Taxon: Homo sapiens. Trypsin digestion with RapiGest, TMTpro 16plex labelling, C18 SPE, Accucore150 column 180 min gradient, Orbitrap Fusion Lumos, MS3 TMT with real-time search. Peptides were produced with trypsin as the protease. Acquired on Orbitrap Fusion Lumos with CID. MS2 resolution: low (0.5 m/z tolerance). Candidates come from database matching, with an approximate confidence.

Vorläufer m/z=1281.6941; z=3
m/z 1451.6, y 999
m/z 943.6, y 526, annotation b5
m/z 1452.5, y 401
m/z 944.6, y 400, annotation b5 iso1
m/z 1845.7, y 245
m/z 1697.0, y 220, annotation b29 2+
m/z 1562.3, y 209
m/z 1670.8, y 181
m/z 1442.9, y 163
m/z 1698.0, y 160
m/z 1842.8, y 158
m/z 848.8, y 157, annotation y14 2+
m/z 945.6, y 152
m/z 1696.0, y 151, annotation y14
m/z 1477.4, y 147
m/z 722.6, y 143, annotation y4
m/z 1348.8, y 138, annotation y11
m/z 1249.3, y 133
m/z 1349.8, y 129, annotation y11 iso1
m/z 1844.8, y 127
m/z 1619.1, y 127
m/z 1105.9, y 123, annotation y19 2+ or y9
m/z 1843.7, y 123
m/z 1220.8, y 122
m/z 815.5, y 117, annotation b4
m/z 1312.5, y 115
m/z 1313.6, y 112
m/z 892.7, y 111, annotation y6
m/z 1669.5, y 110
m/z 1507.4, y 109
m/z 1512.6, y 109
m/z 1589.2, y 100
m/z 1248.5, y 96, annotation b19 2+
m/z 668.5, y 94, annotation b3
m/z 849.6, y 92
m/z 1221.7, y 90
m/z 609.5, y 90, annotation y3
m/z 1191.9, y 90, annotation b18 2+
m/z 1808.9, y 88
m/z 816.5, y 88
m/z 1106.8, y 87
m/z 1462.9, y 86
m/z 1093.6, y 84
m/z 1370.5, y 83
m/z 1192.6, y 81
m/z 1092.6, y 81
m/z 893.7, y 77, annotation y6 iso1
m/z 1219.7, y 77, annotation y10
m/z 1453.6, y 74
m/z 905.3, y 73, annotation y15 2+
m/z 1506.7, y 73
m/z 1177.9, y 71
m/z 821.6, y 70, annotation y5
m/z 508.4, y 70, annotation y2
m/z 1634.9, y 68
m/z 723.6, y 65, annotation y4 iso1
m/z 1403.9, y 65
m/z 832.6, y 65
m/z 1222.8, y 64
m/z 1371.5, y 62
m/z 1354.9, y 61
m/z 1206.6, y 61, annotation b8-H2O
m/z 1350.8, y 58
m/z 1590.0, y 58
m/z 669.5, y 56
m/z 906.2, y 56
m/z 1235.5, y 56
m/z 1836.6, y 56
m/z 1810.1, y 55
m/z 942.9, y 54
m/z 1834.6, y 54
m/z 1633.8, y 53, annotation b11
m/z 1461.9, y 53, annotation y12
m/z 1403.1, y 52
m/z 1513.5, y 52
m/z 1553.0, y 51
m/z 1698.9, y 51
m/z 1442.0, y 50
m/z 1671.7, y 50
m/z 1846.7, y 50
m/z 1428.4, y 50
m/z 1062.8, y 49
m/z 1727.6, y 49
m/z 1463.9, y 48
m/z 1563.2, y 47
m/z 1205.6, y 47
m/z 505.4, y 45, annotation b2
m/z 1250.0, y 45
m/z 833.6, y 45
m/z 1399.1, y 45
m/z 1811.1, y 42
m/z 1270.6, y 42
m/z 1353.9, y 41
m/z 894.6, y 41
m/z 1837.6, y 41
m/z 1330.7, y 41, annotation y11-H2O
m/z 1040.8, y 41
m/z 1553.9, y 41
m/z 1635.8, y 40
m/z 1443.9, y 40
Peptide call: (+304.21)-SIYFQPPSFYVSAQDLPHIENGGVAVLTGK(+304.21)
P(correct): 0.99
Formula: C166[13C]14H274N38[15N]4O50 | Error: +1.7 ppm | Bond coverage: 16 of 29 | Order not fixed by the main ion series: S1-I2, P6-V11, S12-D15, P17-H18, N21-V24